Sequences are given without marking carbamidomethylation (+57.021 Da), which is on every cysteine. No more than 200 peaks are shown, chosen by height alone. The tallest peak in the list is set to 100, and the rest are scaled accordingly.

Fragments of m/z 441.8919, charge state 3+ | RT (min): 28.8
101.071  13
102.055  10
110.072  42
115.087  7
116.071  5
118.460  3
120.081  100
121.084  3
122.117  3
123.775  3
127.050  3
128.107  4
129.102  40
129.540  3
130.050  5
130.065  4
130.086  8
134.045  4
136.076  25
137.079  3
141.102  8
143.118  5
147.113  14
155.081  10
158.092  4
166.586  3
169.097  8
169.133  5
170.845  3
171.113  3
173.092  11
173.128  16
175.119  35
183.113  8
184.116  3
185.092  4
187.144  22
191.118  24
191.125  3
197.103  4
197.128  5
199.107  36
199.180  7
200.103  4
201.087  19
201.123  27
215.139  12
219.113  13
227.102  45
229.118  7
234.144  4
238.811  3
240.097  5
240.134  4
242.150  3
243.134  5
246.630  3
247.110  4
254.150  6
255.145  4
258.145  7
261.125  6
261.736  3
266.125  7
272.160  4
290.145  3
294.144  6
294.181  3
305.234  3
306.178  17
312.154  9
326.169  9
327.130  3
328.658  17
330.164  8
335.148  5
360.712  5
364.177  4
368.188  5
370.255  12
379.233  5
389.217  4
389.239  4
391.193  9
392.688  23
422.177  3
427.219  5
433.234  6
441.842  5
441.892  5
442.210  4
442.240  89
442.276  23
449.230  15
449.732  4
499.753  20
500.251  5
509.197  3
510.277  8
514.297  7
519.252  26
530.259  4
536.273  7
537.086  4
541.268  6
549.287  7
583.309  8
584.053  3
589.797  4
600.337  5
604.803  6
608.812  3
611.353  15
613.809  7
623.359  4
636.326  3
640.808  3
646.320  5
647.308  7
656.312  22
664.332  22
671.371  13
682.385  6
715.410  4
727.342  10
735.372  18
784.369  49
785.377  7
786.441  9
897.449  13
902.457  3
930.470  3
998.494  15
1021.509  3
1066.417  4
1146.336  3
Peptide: PEVTIGAHQTDR, probability 0.99
Chemical formula: C55H90N18O20; Theoretical neutral mass: 1322.6579 Da; Error: -3.0 ppm; Intensity explained: 36%; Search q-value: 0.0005; Protein: NADH dehydrogenase [ubiquinone] 1 alpha subcomplex subunit 10, mitochondrial (NDUFA10, O95299); Location: 315-326; Species: Homo sapiens; Cleavage: one end was not made by the enzyme
Annotation: 101.071 = immonium Q | 102.055 = immonium E | 110.072 = immonium H | 158.092 = y1-NH3 | 175.119 = y1 | 199.107 = a2 | 227.102 = b2 | 242.150 = int(IGA) | 254.150 = int(TIG-H2O) | 266.125 = int(GAH) | 272.160 = int(TIG) | 290.145 = y2 | 312.154 = int(EVT-H2O) | 326.169 = b3 | 328.658 = y5²⁺ | 330.164 = int(EVT) | 364.177 = y6²⁺ | 391.193 = y3 | 392.688 = y7²⁺ | 427.219 = b4 | 441.892 = parent³⁺ | 449.230 = y8²⁺ | 449.732 = y8²⁺ 13C | 499.753 = y9²⁺ | 500.251 = y9²⁺ 13C | 519.252 = y4 | 549.287 = y10²⁺ | 604.803 = y11-H2O²⁺ | 613.809 = y11²⁺ | 656.312 = y5 | 727.342 = y6 | 784.369 = y7 | 785.377 = y7 13C | 897.449 = y8 | 998.494 = y9

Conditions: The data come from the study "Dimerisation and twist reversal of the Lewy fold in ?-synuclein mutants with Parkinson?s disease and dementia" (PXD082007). Derived from Homo sapiens. Experimental condition: material: brain; extract: sarkosyl-insoluble fraction; clinical group: Parkinson's disease; method: label-free LC-MS/MS, Q Exactive Plus. Proteolysis: trypsin. Fragmentation method: HCD.